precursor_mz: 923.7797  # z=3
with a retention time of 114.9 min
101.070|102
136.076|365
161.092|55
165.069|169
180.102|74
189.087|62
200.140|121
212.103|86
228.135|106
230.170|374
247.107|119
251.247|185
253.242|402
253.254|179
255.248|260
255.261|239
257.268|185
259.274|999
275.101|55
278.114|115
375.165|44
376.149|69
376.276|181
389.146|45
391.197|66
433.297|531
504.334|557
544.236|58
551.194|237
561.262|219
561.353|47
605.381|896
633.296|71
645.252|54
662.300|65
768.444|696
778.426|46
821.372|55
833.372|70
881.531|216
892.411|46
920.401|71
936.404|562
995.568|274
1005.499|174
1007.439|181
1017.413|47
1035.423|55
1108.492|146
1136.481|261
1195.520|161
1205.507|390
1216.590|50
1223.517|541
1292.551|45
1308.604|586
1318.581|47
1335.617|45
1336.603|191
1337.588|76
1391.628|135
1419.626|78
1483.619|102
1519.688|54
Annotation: 376.276 (y1 +K[+229.1629]), 433.297 (y2 +G), 504.334 (y3 +A), 605.381 (y4 +T), 768.444 (y5 +Y), 881.531 (y6 +L), 995.568 (y7 +N), 189.087 (b2 +TS), 561.262 (b5 +DTR), 821.372 (b7 +PY), 936.404 (b8 +D), 1007.439 (b9 +A), 1136.481 (b10 +E), 1223.517 (b11 +S), 1336.603 (b12 +I), 1483.619 (b13 +M[+15.9949]), 544.236 (b5-17), 1205.507 (b11-18), 1318.581 (b12-18), 161.092 (a2), 1108.492 (a10), 1195.520 (a11), 1308.604 (a12), 200.140 (internal NL-28), 228.135 (internal NL), 278.114 (internal YN), 376.149 (internal PYD), 391.197 (internal YNL), 101.070 (immonium Q), 136.076 (immonium Y), 230.170 (tag ion)
Sequences that fit:
1) TSDTRPYDAESIM[+15.9949]QYNLYTAGK[+229.1629] - confident, 99%
PTMs: oxidation on M13 and a TMT 6/10/11-plex tag on K22
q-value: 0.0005
Species: Mytilus galloprovincialis
Order taken from the database: T1-S2, D3-R5, P6-Y7, Q14-Y15

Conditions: The sample was prepared from Mytilus galloprovincialis. Experimental condition: material: oocytes; multiplexed conditions: seawater control, DMSO 1.5 M, ethylene glycol 1.5 M, each cryoprotectant with flash freezing or monitored slow freezing; fraction: 3. Proteins were proteolysed with trypsin. Mass spectrometer used: LTQ Orbitrap Elite.